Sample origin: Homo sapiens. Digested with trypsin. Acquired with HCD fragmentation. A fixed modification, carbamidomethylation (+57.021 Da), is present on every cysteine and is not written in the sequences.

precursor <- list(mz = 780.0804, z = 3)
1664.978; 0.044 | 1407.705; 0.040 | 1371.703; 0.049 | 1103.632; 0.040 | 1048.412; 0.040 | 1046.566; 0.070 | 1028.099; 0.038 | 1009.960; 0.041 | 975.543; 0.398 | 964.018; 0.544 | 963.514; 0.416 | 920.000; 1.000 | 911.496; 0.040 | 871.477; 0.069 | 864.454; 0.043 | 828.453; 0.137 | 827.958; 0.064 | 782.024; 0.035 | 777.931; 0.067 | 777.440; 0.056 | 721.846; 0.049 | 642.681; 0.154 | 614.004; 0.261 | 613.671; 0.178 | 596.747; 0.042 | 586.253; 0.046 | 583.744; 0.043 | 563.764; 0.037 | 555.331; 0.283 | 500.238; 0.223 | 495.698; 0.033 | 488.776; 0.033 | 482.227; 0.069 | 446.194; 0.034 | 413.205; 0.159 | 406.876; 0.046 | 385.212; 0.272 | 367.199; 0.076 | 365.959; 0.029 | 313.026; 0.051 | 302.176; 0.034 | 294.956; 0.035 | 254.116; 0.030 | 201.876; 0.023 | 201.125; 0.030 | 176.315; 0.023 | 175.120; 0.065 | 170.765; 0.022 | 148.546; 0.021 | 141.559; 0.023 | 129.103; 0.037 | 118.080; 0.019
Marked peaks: y1 at 175.12; y5 at 555.33; y9 at 975.54; y10 at 1103.63; y14^2+ at 777.44; y15^2+ at 827.96; y16^2+ at 871.48; y17^2+ at 920.00; y18^2+ at 963.51; b4 at 413.21; b5 at 500.24; y17-NH3^2+ at 911.50; b5-H2O at 482.23; a4 at 385.21; int(IS) at 201.13; int(STI) at 302.18; y18^2+ 13C at 964.02
Suggested sequence: (pyro)-QSTISPSTSYSLKPHSVPPVSR
Confidence: 90%
Other candidates: none in contention
PTMs: cyclisation to pyroglutamate on the N-terminus; Mass error: +9.8 ppm; Matched intensity: 66%; Cleavages seen: 9 of 21; From protein: MAX gene-associated protein (MGA, Q8IWI9); Protein positions: 875-896; Precursor neutral mass: 2337.219 Da